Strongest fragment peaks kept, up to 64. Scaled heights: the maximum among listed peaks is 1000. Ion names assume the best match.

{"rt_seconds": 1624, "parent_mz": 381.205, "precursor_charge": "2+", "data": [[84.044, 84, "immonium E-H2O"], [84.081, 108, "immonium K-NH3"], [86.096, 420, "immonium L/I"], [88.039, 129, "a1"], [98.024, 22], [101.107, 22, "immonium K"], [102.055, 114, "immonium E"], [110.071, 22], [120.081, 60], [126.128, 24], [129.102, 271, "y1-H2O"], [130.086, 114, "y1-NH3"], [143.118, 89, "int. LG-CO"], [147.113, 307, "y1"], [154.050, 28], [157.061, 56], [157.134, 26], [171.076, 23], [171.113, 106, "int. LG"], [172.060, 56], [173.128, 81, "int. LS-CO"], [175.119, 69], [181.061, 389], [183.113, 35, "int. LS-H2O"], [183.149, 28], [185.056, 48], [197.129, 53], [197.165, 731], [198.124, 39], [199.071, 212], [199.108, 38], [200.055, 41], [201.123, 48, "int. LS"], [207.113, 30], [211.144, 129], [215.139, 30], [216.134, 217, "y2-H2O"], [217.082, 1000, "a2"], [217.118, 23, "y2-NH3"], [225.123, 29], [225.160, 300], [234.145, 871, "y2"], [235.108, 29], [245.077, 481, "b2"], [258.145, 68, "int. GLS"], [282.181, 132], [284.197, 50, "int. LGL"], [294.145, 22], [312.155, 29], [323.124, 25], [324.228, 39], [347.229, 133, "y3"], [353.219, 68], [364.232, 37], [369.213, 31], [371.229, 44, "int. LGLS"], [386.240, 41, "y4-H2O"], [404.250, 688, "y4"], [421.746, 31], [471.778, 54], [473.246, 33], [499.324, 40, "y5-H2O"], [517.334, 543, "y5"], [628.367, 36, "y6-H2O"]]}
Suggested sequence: DELGLSK
Certainty: 99%
Elemental formula: C32H56N8O13
Calculated monoisotopic mass: 760.3967 Da
Cleavages seen: 5 of 6
From protein: Carbamoyl-phosphate synthase [ammonia], mitochondrial (CPS1, P31327)
Taxon: Homo sapiens
Termini: one end was not made by the enzyme

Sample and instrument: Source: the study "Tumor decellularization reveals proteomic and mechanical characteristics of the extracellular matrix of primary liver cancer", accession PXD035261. Origin (species): Homo sapiens. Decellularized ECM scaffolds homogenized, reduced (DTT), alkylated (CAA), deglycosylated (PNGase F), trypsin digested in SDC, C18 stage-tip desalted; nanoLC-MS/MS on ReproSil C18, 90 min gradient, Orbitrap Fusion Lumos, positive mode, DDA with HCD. The protease used was trypsin. Acquired on Orbitrap Fusion Lumos with HCD.